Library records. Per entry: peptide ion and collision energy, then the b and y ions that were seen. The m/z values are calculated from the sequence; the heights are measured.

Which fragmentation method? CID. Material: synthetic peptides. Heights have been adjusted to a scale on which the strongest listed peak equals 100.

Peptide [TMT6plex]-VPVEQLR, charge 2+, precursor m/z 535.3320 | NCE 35
175.119	5	y(1)
329.239	37	b(1)
416.262	13	y(3)
525.360	7	b(3)
545.304	1	y(4)
644.373	1	y(5)
654.402	15	b(4)
741.425	100	y(6)
782.461	12	b(5)
895.545	7	b(6)

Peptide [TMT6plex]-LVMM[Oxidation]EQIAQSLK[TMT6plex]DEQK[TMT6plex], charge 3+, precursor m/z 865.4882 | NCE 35
376.276	100	y(1)
442.323	33	b(2)
633.377	100	y(3)
748.404	33	y(4)
752.940	67	y(9) 2+
809.482	67	y(10) 2+
924.030	33	b(12) 2+
981.544	100	b(13) 2+
1046.065	67	b(14) 2+
1077.071	33	y(14) 2+
1110.094	67	b(15) 2+
1126.605	33	y(15) 2+
1161.621	67	b(8)
1218.746	100	y(6)

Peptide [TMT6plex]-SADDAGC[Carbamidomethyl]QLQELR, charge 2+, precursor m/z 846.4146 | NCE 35
288.203	6	y(2)
317.202	7	b(1)
388.239	9	b(2)
417.246	1	y(3)
473.742	9	y(7) 2+
502.253	6	y(8) 2+
503.266	71	b(3)
545.304	3	y(4)
618.293	43	b(4)
658.388	5	y(5)
688.317	2	y(12) 2+
689.330	6	b(5)
746.352	9	b(6)
786.447	4	y(6)
906.382	5	b(7)
946.477	6	y(7)
1003.499	6	y(8)
1034.441	7	b(8)
1074.536	59	y(9)
1147.525	6	b(9)
1189.563	100	y(10)
1275.584	5	b(10)
1304.590	12	y(11)
1375.627	6	y(12)
1404.626	11	b(11)
1517.710	6	b(12)

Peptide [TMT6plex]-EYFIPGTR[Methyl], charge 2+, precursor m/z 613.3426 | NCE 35
189.135	6	y(1)
352.708	6	y(6) 2+
359.213	23	b(1)
444.257	28	y(4)
522.276	19	b(2)
557.341	10	y(5)
669.345	61	b(3)
704.409	21	y(6)
782.429	100	b(4)
867.472	45	y(7)
879.481	1	b(5)
936.503	8	b(6)
1037.551	15	b(7)